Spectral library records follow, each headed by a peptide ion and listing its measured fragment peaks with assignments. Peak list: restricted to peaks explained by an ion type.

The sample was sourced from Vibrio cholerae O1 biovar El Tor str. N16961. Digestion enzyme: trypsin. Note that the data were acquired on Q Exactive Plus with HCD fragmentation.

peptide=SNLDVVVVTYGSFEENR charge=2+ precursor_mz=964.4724
120.080 54 immonium F
136.075 85 immonium Y
175.118 29 y1
201.122 48 int(VT)
202.082 47 b2
228.133 12 int(NL)
229.117 40 int(LD)
413.164 9 b4-NH3
430.192 41 b4
501.268 10 a5
529.263 45 b5
611.302 13 b6-NH3
628.325 41 b6
727.388 26 b7
838.362 62 y7
1001.423 40 y8
1102.475 100 y9
1184.527 9 y10-NH3
1201.550 80 y10
1300.611 80 y11
1399.690 45 y12
Match confidence: high, 99%

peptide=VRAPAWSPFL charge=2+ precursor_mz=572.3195
120.080 14 immonium F
132.101 9 y1
159.091 10 immonium W
185.091 5 int(SP)
217.133 46 int(PF-CO)
239.149 9 b2-NH3
245.127 47 int(PF)
279.169 26 y2
327.212 8 b3
332.160 4 int(SPF)
376.221 43 y3
463.254 9 y4
467.307 3 a5
495.302 11 b5
653.381 18 a6
681.381 22 b6
740.415 45 a7
750.400 62 b7-H2O
768.412 100 b7
1012.535 15 b9
Match confidence: high, 99%

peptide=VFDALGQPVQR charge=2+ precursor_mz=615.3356
101.071 13 immonium Q
120.081 51 immonium F
175.119 25 y1
219.149 39 a2
247.143 14 b2
263.102 10 int(FD)
300.155 9 int(DAL)
325.187 8 int(QPV)
334.139 20 int(FDA)
362.170 33 b3
433.203 8 b4
482.273 9 y4-NH3
499.298 51 y4
627.359 8 y5
684.378 100 y6
797.462 35 y7
868.498 31 y8
983.526 57 y9
1130.603 8 y10
Match confidence: high, 99%

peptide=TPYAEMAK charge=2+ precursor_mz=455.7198
129.102 50 y1-H2O
130.086 30 y1-NH3
136.075 46 immonium Y
147.112 35 y1
171.112 38 a2
199.107 13 b2
218.149 16 y2
233.127 34 int(PY-CO)
235.106 14 int(YA)
261.122 12 int(PY)
349.188 16 y3
364.148 16 int(YAE)
405.194 58 y7++
478.231 19 y4
549.267 69 y5
712.330 100 y6
809.380 24 y7
Match confidence: high, 99%